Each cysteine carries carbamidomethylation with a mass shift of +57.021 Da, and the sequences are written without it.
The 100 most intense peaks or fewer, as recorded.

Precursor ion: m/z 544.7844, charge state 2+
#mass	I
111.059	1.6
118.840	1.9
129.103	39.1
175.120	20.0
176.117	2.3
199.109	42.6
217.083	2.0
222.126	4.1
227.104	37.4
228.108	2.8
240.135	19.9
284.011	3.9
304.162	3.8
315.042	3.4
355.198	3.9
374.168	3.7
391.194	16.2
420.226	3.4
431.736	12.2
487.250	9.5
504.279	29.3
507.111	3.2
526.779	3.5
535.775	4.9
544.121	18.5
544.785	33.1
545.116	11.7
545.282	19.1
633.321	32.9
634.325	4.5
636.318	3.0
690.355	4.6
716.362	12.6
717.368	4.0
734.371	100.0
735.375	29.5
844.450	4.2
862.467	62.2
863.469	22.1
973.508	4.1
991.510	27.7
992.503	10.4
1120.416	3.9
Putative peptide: PEKTELSER
Est. probability: 0.99
Chemical formula: C45H77N13O18
Source protein: Peptidylprolyl isomerase domain and WD repeat-containing protein 1 (PPWD1, Q96BP3)
Position in protein: 22-30
Protein's organism: Homo sapiens
Peak assignments: 734.371: y6; 862.467: y7; 199.109: a2; 227.104: b2; 544.785: prec²⁺; 633.321: y5; 735.375: y6 13C; 504.279: y4; 991.510: y8; 863.469: y7 13C; 175.120: y1; 545.282: prec²⁺ 13C; 391.194: y3; 716.362: y6-H2O; 431.736: y7²⁺; 487.250: y4-NH3; 535.775: prec-H2O²⁺; 634.325: y5 13C; 844.450: y7-H2O; 973.508: y8-H2O; 717.368: y6-H2O 13C; 355.198: b3; 304.162: y2; 374.168: y3-NH3; 228.108: b2 13C; 217.083: internal-SE

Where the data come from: The material is from Homo sapiens. Fragmentation used: HCD.